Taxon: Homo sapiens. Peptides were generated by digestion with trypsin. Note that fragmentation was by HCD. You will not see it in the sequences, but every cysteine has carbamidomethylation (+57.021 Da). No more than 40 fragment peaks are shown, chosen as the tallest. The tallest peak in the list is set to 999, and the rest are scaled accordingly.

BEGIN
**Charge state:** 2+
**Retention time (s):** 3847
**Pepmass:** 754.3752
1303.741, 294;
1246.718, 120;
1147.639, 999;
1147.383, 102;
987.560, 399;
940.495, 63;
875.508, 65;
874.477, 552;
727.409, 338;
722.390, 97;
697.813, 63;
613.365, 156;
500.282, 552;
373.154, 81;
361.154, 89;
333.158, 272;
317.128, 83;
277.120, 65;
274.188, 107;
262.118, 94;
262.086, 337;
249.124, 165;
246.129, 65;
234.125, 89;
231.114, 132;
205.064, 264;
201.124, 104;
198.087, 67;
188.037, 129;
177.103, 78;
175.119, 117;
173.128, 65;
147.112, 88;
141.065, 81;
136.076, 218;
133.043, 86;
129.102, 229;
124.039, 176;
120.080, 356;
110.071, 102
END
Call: GM[+15.9949]GVCLFNLPEVR
Probability correct: 99%
Mods: oxidation on M2
Precursor mass error: +2.3 ppm
Explained intensity: 54%
Cleavages seen: 10 of 12
Taxon: Homo sapiens
Neutral mass: 1506.736 Da
Order not shown by the fragments: G1-M2, P10-E11
Fragment annotation: 120.080 imm F | 133.043 imm C(cam) | 141.065 b2-64 | 175.119 y1 | 198.087 b3-64 | 205.064 b2 | 234.125 int FN-28 | 262.086 b3 | 262.118 int FN | 274.188 y2 | 317.128 int GVC | 333.158 a4 | 361.154 b4 | 500.282 y4 | 613.365 y5 | 727.409 y6 | 874.477 y7 | 987.560 y8